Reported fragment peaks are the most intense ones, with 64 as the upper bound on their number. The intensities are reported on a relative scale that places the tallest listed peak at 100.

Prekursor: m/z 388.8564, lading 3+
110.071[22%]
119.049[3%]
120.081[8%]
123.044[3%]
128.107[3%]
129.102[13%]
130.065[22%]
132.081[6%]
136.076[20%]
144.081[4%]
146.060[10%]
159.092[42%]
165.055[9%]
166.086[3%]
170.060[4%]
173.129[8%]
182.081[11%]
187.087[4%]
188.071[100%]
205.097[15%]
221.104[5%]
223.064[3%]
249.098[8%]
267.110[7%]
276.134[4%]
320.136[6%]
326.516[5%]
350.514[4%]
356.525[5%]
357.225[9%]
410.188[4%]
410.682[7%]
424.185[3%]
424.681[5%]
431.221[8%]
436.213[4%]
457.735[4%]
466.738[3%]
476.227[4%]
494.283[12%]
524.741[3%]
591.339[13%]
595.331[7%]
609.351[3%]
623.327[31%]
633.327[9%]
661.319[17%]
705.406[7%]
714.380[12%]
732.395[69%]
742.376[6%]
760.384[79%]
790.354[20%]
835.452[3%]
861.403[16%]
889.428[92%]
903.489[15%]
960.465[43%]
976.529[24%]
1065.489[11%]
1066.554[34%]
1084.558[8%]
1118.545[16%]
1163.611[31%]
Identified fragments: y1 +W 205.097 | y2 +A 276.134 | y8 1065.489 | b3 +VTR 357.225 | b4 +H 494.283 | b5 +E 623.327 | b6 +H 760.384 | b7 +E 889.428 | b8 +A 960.465 | y1-H2O 187.087 | b6-H2O 742.376 | b7-H2O²⁺ 436.213 | a2 173.129 | a5 595.331 | a6 732.395 | imm H 110.071 | imm W 159.092
Assignment: VTRHEHEAW
Posterior probability: 0.99
Mods: none
Molecular formula: C51H73N17O15
Theoretical neutral mass: 1163.5472 Da
Error: +0.1 ppm
Backbone bonds with an ion: 7 of 8
Protein: NBAS subunit of NRZ tethering complex (NBAS, A2RRP1)
Protein positions: 1613-1621
Species: Homo sapiens
Precursor neutral mass: 1163.547 Da
Residues the ladder does not order: T2-R3

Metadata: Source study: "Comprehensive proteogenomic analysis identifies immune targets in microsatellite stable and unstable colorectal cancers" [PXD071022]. The analysed material came from Homo sapiens. Measurement was carried out with no protease digestion. Spectrometer: Orbitrap Ascend.